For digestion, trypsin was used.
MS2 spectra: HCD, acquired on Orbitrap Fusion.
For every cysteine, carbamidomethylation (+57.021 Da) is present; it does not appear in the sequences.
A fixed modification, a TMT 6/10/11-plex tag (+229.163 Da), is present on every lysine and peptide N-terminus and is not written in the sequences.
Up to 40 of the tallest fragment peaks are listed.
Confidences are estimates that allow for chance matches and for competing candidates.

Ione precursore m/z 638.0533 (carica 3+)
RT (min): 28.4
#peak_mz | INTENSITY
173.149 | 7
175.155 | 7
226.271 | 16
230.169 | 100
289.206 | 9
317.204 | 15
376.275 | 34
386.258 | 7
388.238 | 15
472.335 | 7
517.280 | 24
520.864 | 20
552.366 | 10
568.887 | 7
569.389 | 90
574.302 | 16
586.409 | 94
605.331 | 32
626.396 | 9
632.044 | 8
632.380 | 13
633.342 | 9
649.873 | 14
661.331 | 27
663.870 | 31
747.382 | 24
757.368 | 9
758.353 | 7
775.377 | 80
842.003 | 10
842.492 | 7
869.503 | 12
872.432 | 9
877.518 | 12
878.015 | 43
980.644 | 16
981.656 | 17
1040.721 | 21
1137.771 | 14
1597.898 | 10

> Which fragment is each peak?
376.275 [y1+], 586.409 [y3+], 472.335 [y4++], 1040.721 [y5+], 520.864 [y5++], 1137.771 [y6+], 569.389 [y6++], 317.204 [b1+], 388.238 [b2+], 517.280 [b3+], 574.302 [b4+], 661.331 [b5+], 775.377 [b6+], 872.432 [b7+], 663.870 [b9++], 757.368 [b6-H2O+], 758.353 [b6-NH3+], 289.206 [a1+], 633.342 [a5+], 747.382 [a6+], 632.044 [prec-H2O+++], 632.380 [prec-NH3+++], 552.366 [int PPK], 230.169 [whole tag]

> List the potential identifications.
SAEGSNPPKPLK
Confidence in the match: 0.99
Runners-up: none close

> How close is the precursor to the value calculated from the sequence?
Using the theoretical m/z of 638.0539, one obtains an error of -0.9 ppm.

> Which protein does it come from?
Retinoblastoma-associated protein (RB1, P06400), residues 862 to 873.